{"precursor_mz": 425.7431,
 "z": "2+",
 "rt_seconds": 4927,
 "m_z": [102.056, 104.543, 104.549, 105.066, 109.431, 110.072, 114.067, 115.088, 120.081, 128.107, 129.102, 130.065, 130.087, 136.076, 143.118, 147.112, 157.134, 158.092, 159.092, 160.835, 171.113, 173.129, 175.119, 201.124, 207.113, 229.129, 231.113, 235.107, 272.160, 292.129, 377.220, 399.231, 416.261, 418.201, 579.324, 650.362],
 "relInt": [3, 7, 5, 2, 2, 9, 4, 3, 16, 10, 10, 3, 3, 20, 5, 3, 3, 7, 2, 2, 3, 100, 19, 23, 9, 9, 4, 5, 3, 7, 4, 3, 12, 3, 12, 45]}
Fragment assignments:
175.119  y1
416.261  y4
579.324  y5
650.362  y6
201.124  b2
272.160  b3
158.092  y1-NH3
229.129  y2-NH3
399.231  y4-NH3
173.129  a2
143.118  int GI-CO
171.113  int GI
207.113  int AY-CO
235.107  int AY
292.129  int AYG
136.076  imm(Y)
Matches:
#1 SIAYGIAR: very strong
Modified residues: none
Calculated mass: 849.4709 Da
Precursor error: +0.9 ppm
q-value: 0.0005
Observed mass: 849.472 Da

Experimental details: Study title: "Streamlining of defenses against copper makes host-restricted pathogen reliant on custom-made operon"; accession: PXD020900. The sample was sourced from Bordetella bronchiseptica. Experimental condition: material: cells; medium: Stainer-Scholte medium. Peptides were produced with trypsin as the protease. Instrument: Q Exactive.